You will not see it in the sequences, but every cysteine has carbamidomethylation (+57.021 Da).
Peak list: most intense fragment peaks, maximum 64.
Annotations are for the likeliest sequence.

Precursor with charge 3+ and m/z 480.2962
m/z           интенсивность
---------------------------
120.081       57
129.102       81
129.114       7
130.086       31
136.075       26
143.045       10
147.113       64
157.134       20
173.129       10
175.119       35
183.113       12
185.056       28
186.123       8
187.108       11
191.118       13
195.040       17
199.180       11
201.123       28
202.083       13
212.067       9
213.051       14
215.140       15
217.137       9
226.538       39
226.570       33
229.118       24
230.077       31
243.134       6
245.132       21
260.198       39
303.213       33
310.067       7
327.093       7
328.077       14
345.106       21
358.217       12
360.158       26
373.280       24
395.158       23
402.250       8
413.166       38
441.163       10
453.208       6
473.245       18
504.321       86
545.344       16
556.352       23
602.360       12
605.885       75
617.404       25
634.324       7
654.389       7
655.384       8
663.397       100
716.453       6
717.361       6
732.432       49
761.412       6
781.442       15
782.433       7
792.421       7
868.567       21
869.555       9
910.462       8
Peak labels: 175.119: y1, 545.344: y5, 868.567: y8, 556.352: y10^2, 605.885: y11^2, 663.397: y12^2, 229.118: b2, 504.321: y9-17^2, 654.389: y12-18^2, 201.123: a2, 129.114: immonium R
Best candidate: IDVSRPIITVVAR
P(correct): 50%
Could also be: IDVSRPLITVVAR (confidence 50%)
Precursor neutral mass: 1437.867 Da

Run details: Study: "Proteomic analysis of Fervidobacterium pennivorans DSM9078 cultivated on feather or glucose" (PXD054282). The sample originates from Fervidobacterium pennivorans DSM 9078. Digest: trypsin. Instrument | Orbitrap Exploris 480.